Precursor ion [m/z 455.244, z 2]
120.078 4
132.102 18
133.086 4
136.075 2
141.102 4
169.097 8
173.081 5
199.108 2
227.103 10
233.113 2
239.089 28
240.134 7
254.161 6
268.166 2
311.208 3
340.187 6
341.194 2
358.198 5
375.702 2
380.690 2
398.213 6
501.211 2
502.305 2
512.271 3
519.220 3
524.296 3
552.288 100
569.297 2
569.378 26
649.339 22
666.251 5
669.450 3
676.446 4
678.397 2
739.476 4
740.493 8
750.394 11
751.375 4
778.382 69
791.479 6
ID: RPSGPGPEL, probability 0.99
Modified residues: none
Intensity explained: 63%
Bonds covered: 6 of 8
Source protein: SWI/SNF-related matrix-associated actin-dependent regulator of chromatin subfamily A member 2 (SMARCA2, P51531)
Residues the ladder does not order: R1-P2, P5-G6
Annotated peaks:
120.078 4 n/a
132.102 18 y1
133.086 4 n/a
136.075 2 n/a
141.102 4 n/a
169.097 8 n/a
173.081 5 n/a
199.108 2 int PE-CO
227.103 10 int PE
233.113 2 n/a
239.089 28 n/a
240.134 7 n/a
254.161 6 b2
268.166 2 n/a
311.208 3 n/a
340.187 6 y3-H2O
341.194 2 b3
358.198 5 y3
375.702 2 n/a
380.690 2 b8-H2O^2+
398.213 6 b4
501.211 2 n/a
502.305 2 n/a
512.271 3 y5
519.220 3 n/a
524.296 3 a6
552.288 100 b6
569.297 2 y6
569.378 26 n/a
649.339 22 b7
666.251 5 n/a
669.450 3 n/a
676.446 4 n/a
678.397 2 n/a
739.476 4 n/a
740.493 8 n/a
750.394 11 n/a
751.375 4 n/a
778.382 69 b8
791.479 6 n/a

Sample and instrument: The sample was obtained from Homo sapiens. Enzyme: none (no digestion step). Instrument | Q Exactive.